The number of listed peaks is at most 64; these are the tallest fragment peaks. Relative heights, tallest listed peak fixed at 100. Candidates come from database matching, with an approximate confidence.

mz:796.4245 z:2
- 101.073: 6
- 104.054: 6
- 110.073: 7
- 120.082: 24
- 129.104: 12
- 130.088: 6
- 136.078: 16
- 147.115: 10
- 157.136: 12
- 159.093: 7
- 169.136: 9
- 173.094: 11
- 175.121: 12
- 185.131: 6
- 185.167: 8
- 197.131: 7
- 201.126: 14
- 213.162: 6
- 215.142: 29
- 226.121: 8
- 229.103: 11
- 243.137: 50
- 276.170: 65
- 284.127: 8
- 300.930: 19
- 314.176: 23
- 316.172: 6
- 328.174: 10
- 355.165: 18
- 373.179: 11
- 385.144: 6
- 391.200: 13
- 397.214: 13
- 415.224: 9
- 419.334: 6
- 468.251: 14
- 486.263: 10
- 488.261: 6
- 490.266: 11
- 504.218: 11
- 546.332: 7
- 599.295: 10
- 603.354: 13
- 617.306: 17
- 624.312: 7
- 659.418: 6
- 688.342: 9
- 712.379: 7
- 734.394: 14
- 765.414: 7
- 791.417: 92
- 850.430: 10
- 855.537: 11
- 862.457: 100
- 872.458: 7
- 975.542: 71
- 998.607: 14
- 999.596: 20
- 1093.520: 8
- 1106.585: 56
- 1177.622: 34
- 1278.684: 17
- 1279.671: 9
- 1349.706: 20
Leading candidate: IEATAMLAGMIVDTR - very strong, 99%
Molecular formula: C67H118N18O22S2
Error: +14.8 ppm
Share of listed intensity explained: 68%
Bond coverage: 13 of 14
Organism: Carnobacterium maltaromaticum
Order taken from the database: I1-E2
Interpreted peaks: 104.054 [imm. M]; 157.136 [LA-CO internal]; 173.094 [AT internal]; 175.121 [y1]; 185.131 [LA internal]; 185.167 [IV-CO internal]; 213.162 [IV internal]; 215.142 [a2]; 243.137 [b2]; 276.170 [y2]; 314.176 [b3]; 316.172 [AML internal]; 373.179 [EATA internal]; 391.200 [y3]; 397.214 [b4-H2O]; 415.224 [b4]; 468.251 [b5-H2O]; 486.263 [b5]; 490.266 [y4]; 599.295 [b6-H2O]; 603.354 [y5]; 617.306 [b6]; 712.379 [b7-H2O]; 734.394 [y6]; 791.417 [y7]; 862.457 [y8]; 975.542 [y9]; 1106.585 [y10]; 1177.622 [y11]; 1349.706 [y13]

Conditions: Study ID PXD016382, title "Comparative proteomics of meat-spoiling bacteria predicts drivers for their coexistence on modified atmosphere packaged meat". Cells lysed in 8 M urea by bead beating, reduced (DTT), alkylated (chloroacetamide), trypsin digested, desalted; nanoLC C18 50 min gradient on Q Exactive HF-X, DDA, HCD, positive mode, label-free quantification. Conditions of this sample: material: bacterial cells; medium: meat simulation medium; time: exponential growth phase. The sample was digested using trypsin. The instrument was Q Exactive HF-X, and the fragmentation method was HCD.